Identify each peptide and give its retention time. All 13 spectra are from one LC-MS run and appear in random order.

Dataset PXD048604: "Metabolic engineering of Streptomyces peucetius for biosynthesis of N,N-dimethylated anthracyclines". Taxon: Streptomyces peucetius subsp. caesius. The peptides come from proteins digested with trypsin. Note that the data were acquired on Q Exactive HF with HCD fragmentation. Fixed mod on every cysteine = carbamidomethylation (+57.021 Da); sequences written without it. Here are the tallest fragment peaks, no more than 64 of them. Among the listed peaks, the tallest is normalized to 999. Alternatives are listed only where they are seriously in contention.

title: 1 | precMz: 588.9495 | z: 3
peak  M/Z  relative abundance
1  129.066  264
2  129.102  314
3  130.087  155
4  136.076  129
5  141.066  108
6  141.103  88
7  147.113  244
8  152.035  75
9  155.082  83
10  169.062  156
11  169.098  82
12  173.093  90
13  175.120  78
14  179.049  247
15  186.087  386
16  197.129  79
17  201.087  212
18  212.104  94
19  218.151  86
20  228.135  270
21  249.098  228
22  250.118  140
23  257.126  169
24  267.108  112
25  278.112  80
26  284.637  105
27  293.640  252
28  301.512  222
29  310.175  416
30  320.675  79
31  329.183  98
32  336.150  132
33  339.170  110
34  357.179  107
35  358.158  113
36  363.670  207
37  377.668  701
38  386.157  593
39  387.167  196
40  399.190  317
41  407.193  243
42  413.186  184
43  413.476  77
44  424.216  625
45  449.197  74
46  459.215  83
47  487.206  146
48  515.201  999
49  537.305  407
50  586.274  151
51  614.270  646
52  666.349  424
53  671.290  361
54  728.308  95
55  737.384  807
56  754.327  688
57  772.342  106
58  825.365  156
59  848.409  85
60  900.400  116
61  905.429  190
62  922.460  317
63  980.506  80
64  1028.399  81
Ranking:
1) (pyro)-QHHEVGTAGQAEINYK, probability 0.99
Fragment assignments: internal-AG 129.066 | y1-H2O 129.102 | y1-NH3 130.087 | immonium Y 136.076 | y1 147.113 | internal-TA-H2O 155.082 | internal-TA 173.093 | internal-GQ 186.087 | internal-AE 201.087 | internal-IN 228.135 | b2 249.098 | internal-NY-CO 250.118 | internal-AGQ 257.126 | internal-HE 267.108 | internal-NY 278.112 | y2 310.175 | internal-VGTA 329.183 | b6++ 336.150 | internal-EIN-H2O 339.170 | internal-EIN 357.179 | a3 358.158 | b7-H2O++ 377.668 | b3 386.157 | y3-NH3 407.193 | b8-H2O++ 413.186 | y3 424.216 | a4 487.206 | b4 515.201 | y4 537.305 | a5 586.274 | b5 614.270 | y5 666.349 | b6 671.290 | y6 737.384 | b7-H2O 754.327 | b7 772.342 | b8-H2O 825.365 | y7-NH3 848.409 | b9 900.400 | y8-NH3 905.429 | y8 922.460
Recorded at 25.3 min

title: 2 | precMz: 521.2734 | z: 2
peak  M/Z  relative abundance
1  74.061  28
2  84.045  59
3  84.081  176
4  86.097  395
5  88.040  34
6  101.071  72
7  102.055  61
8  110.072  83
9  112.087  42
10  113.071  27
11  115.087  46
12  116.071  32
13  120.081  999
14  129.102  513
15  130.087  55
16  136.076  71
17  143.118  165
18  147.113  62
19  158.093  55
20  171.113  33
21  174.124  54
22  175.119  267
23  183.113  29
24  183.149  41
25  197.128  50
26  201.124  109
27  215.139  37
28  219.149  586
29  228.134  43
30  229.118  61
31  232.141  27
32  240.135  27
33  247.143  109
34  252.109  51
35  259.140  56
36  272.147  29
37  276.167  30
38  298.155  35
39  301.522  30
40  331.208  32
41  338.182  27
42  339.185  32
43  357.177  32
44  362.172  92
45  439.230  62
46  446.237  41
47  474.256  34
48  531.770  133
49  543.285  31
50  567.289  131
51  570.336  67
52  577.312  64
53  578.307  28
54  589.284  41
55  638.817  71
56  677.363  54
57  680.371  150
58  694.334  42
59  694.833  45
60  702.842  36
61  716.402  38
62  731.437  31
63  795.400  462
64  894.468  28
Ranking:
1) FVDIQYTR, probability 0.99
Fragment assignments: immonium T 74.061 | immonium Q-NH3 84.045 | immonium L/I 86.097 | immonium D 88.040 | immonium Q 101.071 | immonium R-NH3 112.087 | immonium F 120.081 | immonium Y 136.076 | y1-NH3 158.093 | y1 175.119 | internal-DI-CO 201.124 | a2 219.149 | internal-DI 229.118 | b2 247.143 | y2-NH3 259.140 | y2 276.167 | internal-DIQ 357.177 | b3 362.172 | y3 439.230 | y4 567.289 | y5 680.371 | y6 795.400 | y7 894.468
Recorded at 36.2 min

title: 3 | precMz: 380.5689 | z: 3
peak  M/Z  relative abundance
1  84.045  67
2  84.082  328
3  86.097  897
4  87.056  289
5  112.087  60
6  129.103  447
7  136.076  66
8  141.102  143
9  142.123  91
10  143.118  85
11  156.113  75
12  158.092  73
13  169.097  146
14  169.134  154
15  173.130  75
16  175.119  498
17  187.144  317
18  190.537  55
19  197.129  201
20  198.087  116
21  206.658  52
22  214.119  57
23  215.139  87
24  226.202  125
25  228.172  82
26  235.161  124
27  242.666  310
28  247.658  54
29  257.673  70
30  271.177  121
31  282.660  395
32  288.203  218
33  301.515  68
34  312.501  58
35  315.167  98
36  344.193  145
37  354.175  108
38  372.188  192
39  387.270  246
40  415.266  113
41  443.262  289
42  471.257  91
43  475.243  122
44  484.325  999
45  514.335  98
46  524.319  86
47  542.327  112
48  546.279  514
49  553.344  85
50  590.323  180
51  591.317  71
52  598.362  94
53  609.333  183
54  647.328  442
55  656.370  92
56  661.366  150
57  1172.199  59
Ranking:
1) VKGSAVNPVLR, probability 0.98
Fragment assignments: immonium K-NH3 84.082 | immonium L/I 86.097 | immonium N 87.056 | immonium R-NH3 112.087 | y1-NH3 158.092 | y1 175.119 | b2 228.172 | y4++ 242.666 | y2-NH3 271.177 | y2 288.203 | internal-GSAV 315.167 | internal-KGSA 344.193 | internal-SAVN 372.188 | y3 387.270 | a5 415.266 | b5 443.262 | y4 484.325 | a6 514.335 | b6-H2O 524.319 | b6 542.327 | y5 598.362 | b7 656.370
Recorded at 25.8 min

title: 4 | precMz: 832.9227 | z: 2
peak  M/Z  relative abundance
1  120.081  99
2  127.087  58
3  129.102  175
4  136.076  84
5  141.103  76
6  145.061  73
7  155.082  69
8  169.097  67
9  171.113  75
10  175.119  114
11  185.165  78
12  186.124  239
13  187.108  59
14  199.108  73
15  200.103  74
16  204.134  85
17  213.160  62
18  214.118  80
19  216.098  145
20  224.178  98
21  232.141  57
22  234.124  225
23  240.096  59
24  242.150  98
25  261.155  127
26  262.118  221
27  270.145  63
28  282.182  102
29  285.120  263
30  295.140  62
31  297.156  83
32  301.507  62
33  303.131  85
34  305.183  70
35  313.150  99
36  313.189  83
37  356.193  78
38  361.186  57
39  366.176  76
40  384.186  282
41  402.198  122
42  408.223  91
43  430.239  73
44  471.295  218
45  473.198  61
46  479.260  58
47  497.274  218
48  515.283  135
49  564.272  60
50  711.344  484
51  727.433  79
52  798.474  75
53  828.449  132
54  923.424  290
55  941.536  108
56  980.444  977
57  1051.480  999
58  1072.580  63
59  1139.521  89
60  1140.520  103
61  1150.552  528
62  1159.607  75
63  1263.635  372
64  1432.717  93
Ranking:
1) SGASVLVAGPDFGTGSSR, probability 0.90
Fragment assignments: immonium F 120.081 | internal-GP-CO 127.087 | b2 145.061 | internal-GP 155.082 | internal-SV-H2O 169.097 | internal-VA 171.113 | y1 175.119 | internal-VL-CO 185.165 | internal-SV 187.108 | internal-VL 213.160 | b3 216.098 | b4-H2O 285.120 | b4 303.131 | b5-H2O 384.186 | b5 402.198 | b6-H2O 497.274 | b6 515.283 | y6 564.272 | y7 711.344 | y9 923.424 | y10 980.444 | y11 1051.480 | y12 1150.552 | y13 1263.635 | y15-NH3 1432.717
Looks chimeric with: STGPYSMITQQPLGGK (2+), giving y2 204.134 | y3 261.155 | y5 471.295 | y9 941.536 | y10 1072.580 | y11 1159.607
Recorded at 43.7 min

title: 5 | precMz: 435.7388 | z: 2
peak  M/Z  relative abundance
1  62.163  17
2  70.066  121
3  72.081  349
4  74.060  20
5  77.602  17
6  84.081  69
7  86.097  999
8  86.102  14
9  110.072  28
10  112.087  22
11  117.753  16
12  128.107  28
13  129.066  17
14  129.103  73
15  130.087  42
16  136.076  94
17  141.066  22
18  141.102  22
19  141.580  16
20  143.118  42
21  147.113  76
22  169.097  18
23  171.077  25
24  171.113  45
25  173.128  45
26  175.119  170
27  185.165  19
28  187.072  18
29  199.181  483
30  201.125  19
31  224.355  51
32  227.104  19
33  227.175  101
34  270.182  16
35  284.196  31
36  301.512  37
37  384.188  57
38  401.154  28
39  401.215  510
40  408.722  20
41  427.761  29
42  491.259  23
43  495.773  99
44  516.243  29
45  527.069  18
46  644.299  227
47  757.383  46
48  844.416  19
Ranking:
1) LLGADPER, probability 0.99
Fragment assignments: immonium P 70.066 | immonium L/I 86.097 | immonium R-NH3 112.087 | internal-GA 129.066 | internal-LG-CO 143.118 | internal-LG 171.113 | y1 175.119 | internal-AD 187.072 | a2 199.181 | internal-PE 227.104 | b2 227.175 | b3 284.196 | y3-NH3 384.188 | y3 401.215 | y4 516.243 | y6 644.299 | y7 757.383
Recorded at 26.0 min

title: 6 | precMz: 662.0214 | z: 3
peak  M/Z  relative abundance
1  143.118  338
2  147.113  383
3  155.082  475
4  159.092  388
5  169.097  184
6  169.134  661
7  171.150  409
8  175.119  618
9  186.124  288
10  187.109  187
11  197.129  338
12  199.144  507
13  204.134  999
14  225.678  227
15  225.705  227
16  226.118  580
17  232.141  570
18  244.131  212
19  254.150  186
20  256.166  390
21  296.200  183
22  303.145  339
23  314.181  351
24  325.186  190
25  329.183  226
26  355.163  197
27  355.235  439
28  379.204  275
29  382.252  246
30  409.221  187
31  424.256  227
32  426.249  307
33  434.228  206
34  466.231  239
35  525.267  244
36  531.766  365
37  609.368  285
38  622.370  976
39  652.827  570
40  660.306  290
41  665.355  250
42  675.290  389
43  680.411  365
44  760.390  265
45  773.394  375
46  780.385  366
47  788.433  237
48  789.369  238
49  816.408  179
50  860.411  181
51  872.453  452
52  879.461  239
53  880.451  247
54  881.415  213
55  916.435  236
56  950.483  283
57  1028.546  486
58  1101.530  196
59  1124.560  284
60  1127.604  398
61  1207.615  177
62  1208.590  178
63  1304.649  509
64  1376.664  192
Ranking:
1) GAKGPVVAPGAEAVDKAFDGK, probability 0.99
Fragment assignments: y1 147.113 | y2-H2O 186.124 | y2-NH3 187.109 | y2 204.134 | internal-APG 226.118 | internal-GPV 254.150 | b4 314.181 | internal-VAPG 325.186 | internal-PGAE 355.163 | y4 466.231 | internal-PGAEAV 525.267 | y10-NH3++ 531.766 | b7 609.368 | y13++ 652.827 | y6 665.355 | b8 680.411 | y7 780.385 | y8 879.461 | y9 950.483 | y12 1207.615 | y13 1304.649
Recorded at 38.1 min

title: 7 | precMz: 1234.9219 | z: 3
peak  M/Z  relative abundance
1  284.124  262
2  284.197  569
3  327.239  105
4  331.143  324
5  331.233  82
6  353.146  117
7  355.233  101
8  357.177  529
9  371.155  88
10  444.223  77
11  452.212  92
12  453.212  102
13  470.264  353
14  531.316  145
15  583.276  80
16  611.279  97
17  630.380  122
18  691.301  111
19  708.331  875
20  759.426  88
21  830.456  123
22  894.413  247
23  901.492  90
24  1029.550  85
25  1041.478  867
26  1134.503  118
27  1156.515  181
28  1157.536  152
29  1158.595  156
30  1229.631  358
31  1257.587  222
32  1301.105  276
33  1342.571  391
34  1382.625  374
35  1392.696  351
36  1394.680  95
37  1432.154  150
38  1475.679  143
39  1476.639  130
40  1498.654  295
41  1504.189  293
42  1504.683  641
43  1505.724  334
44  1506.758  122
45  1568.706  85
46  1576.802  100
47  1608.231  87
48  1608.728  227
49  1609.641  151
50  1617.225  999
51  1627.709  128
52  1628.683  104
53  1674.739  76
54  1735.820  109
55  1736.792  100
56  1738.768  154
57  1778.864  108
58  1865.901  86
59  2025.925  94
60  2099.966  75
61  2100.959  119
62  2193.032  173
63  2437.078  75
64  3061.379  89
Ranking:
1) IIGADPEGSVYSGGSGRPYLVEGVGEDFWPSAYDR, probability 0.99
Fragment assignments: internal-ADP 284.124 | b3 284.197 | a4 327.239 | b4 355.233 | internal-IGAD 357.177 | internal-PEGS 371.155 | y3 453.212 | b5 470.264 | y5 611.279 | y6-NH3 691.301 | y6 708.331 | y7 894.413 | y8 1041.478 | y9 1156.515 | y23++ 1257.587 | y24++ 1301.105 | y11 1342.571 | y25++ 1382.625 | y26++ 1432.154 | y27++ 1475.679 | y13 1498.654 | y28++ 1504.189 | y28++ 13C 1504.683 | y29++ 1568.706 | y30-H2O++ 1608.231 | y30-NH3++ 1608.728 | y30++ 1617.225 | y14 1627.709 | y31++ 1674.739 | y33++ 1738.768 | y18 2099.966 | y18 13C 2100.959
Recorded at 62.6 min

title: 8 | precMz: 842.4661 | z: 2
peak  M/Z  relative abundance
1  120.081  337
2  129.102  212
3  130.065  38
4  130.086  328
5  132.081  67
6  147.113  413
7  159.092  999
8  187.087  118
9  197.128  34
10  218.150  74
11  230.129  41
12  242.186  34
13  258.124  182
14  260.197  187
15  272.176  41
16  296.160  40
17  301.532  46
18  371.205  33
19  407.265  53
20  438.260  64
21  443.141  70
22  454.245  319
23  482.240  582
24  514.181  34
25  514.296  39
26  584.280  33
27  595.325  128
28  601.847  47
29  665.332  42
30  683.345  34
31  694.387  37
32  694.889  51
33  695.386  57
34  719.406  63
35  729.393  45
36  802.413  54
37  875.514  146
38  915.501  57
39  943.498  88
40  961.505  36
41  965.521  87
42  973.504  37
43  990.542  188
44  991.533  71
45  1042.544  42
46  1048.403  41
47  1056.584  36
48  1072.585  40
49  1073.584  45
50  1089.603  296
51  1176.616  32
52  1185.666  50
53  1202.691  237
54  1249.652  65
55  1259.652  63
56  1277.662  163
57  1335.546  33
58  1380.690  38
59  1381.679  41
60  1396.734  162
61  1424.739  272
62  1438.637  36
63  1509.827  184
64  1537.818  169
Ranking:
1) (pyro)-QLAWLVDRPNTFIK, probability 0.99
Fragment assignments: immonium F 120.081 | y1-H2O 129.102 | y1-NH3 130.086 | y1 147.113 | immonium W 159.092 | a2 197.128 | internal-AW-CO 230.129 | y2-H2O 242.186 | internal-AW 258.124 | y2 260.197 | b3 296.160 | internal-LAW 371.205 | y3 407.265 | y7++ 438.260 | a4 454.245 | b4 482.240 | b5 595.325 | y10++ 601.847 | b6 694.387 | y11++ 694.889 | y11++ 13C 695.386 | y6 719.406 | y7 875.514 | b8 965.521 | y8-NH3 973.504 | y8 990.542 | y9-NH3 1072.585 | y9-NH3 13C 1073.584 | y9 1089.603 | b10 1176.616 | y10-NH3 1185.666 | y10 1202.691 | b11-H2O 1259.652 | b11 1277.662 | a12 1396.734 | b12 1424.739 | a13 1509.827 | b13 1537.818
Recorded at 65.6 min

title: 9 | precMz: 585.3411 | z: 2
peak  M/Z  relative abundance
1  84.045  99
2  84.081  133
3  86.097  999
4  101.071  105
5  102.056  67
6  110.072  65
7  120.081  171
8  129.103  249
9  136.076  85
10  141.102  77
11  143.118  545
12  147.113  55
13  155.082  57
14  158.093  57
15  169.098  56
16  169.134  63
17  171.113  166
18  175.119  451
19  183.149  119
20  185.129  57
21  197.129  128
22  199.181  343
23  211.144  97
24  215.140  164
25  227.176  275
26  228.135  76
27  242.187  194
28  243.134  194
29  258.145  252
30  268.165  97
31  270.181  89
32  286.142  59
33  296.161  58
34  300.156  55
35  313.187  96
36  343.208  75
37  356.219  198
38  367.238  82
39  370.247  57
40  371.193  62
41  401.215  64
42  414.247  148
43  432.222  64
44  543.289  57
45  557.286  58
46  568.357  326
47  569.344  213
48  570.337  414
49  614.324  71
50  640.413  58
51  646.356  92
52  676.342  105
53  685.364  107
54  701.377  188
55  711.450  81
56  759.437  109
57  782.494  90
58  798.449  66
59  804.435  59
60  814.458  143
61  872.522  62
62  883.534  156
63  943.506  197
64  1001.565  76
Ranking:
1) LLEIMPAGLGR, probability 0.99
Fragment assignments: immonium E-H2O 84.045 | immonium L/I 86.097 | immonium E 102.056 | y1-NH3 158.093 | y1 175.119 | a2 199.181 | b2 227.176 | internal-GLG 228.135 | b3 356.219 | y6 570.337 | y7 701.377 | y8 814.458 | y9 943.506
Recorded at 54.2 min

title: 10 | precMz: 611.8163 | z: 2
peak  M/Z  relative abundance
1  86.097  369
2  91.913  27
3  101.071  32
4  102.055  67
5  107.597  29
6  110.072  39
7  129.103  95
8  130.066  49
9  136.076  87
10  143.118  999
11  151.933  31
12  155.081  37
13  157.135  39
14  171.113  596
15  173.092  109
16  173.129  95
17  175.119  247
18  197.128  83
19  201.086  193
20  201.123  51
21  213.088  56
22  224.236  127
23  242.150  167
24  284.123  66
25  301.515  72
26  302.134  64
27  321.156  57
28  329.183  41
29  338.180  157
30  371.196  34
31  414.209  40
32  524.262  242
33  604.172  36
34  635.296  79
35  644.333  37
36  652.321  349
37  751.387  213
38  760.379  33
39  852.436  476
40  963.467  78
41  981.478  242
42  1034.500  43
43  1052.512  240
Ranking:
1) GLAETVQWYR, probability 0.99
Fragment assignments: immonium L/I 86.097 | immonium Q 101.071 | immonium E 102.055 | immonium Y 136.076 | a2 143.118 | b2 171.113 | internal-AE-CO 173.092 | internal-TV-CO 173.129 | y1 175.119 | internal-AE 201.086 | internal-TV 201.123 | b3 242.150 | internal-AET-H2O 284.123 | internal-AET 302.134 | y2-NH3 321.156 | internal-TVQ 329.183 | y2 338.180 | b4 371.196 | y3 524.262 | y4-NH3 635.296 | y4 652.321 | y5 751.387 | y6 852.436 | y7-H2O 963.467 | y7 981.478 | y8-H2O 1034.500 | y8 1052.512
Recorded at 45.2 min

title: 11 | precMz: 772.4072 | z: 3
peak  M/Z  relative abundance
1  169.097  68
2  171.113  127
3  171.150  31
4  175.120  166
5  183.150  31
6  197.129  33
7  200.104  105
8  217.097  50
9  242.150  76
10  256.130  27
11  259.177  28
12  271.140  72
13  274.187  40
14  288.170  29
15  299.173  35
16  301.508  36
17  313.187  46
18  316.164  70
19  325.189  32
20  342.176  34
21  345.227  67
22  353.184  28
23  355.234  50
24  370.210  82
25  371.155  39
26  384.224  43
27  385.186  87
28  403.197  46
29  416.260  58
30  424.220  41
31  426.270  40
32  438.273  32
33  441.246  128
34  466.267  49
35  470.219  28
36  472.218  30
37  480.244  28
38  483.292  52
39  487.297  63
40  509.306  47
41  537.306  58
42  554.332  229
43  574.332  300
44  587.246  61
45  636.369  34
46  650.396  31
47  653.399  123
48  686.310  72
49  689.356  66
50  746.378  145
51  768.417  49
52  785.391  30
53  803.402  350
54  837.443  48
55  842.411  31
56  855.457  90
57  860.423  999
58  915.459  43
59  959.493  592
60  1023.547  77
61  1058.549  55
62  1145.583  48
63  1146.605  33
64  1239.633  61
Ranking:
1) AVAQALVDSPAFSVVGGGDSAAAVR, probability 0.99
Fragment assignments: internal-PA 169.097 | b2 171.113 | y1 175.120 | internal-AQ 200.104 | b3 242.150 | internal-SPA 256.130 | internal-AQA 271.140 | y2 274.187 | internal-VAQ 299.173 | internal-QAL 313.187 | internal-PAF 316.164 | y3 345.227 | b4-NH3 353.184 | b4 370.210 | internal-DSPA 371.155 | internal-AQAL 384.224 | internal-SPAF 403.197 | y4 416.260 | b5-NH3 424.220 | b5 441.246 | y11++ 480.244 | y5 487.297 | b6-NH3 537.306 | b6 554.332 | y6 574.332 | b7-NH3 636.369 | b7 653.399 | y7 689.356 | y8 746.378 | b8 768.417 | y9-H2O 785.391 | y9 803.402 | b9-H2O 837.443 | y10-H2O 842.411 | b9 855.457 | y10 860.423 | y11 959.493 | b11 1023.547 | y12 1058.549 | y13 1145.583 | b13-H2O 1239.633
Recorded at 55.7 min

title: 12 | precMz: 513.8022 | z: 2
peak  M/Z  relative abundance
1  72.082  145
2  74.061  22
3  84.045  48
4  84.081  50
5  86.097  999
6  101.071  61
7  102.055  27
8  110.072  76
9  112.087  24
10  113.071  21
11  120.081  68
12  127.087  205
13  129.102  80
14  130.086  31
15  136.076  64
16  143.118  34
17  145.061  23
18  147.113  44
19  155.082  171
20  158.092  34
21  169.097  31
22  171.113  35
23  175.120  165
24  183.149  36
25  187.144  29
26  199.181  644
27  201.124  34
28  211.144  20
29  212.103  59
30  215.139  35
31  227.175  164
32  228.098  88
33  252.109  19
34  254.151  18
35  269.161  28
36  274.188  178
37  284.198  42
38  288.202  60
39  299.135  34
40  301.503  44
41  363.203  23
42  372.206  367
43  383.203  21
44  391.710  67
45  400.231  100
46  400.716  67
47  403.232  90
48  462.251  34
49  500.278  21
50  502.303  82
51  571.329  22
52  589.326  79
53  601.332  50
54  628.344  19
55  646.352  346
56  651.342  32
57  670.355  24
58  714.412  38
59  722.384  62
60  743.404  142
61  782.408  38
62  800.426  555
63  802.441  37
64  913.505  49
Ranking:
1) LLGPGSVEVR, probability 0.99
Fragment assignments: immonium V 72.082 | immonium E-H2O 84.045 | immonium L/I 86.097 | immonium E 102.055 | immonium R-NH3 112.087 | internal-GP-CO 127.087 | internal-LG-CO 143.118 | internal-GS 145.061 | internal-GP 155.082 | y1-NH3 158.092 | internal-LG 171.113 | y1 175.120 | a2 199.181 | internal-GPG 212.103 | b2 227.175 | y2 274.188 | b3 284.198 | internal-GPGS 299.135 | y7-H2O++ 363.203 | y7++ 372.206 | y8-H2O++ 391.710 | y8++ 400.716 | y3 403.232 | y4 502.303 | y5 589.326 | y6-H2O 628.344 | y6 646.352 | y7 743.404 | y8-H2O 782.408 | y8 800.426 | y9 913.505
Recorded at 37.2 min

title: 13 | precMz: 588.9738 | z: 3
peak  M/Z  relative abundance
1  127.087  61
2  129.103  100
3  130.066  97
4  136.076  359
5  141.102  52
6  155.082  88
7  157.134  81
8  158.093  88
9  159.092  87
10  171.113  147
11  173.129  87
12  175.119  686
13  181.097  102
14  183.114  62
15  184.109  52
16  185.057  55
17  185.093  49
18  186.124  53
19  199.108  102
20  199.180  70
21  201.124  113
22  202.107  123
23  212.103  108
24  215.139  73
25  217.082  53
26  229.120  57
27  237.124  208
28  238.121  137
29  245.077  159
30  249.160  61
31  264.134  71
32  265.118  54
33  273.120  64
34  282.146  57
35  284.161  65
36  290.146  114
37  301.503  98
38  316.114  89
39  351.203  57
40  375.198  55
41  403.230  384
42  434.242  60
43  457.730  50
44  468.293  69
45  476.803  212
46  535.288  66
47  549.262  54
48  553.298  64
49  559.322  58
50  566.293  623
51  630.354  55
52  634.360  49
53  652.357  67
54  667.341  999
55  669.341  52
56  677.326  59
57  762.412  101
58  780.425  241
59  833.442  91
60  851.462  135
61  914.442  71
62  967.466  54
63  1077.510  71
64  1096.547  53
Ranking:
1) LGPTTTVDEALTYIDR, probability 0.99
Fragment assignments: internal-GP-CO 127.087 | immonium Y 136.076 | internal-GP 155.082 | y1-NH3 158.093 | b2 171.113 | internal-TV-CO 173.129 | y1 175.119 | internal-PT-H2O 181.097 | internal-TV-H2O 183.114 | internal-PT 199.108 | internal-TV 201.124 | internal-LT 215.139 | internal-DE-CO 217.082 | internal-ID 229.120 | internal-TY-CO 237.124 | internal-DE 245.077 | internal-TY 265.118 | y2-NH3 273.120 | y2 290.146 | internal-DEA 316.114 | b4-H2O 351.203 | y3 403.230 | y4-NH3 549.262 | b6-H2O 553.298 | y4 566.293 | y5 667.341 | y6-H2O 762.412 | y6 780.425 | y7 851.462 | b9 914.442 | b10-H2O 967.466
Recorded at 60.5 min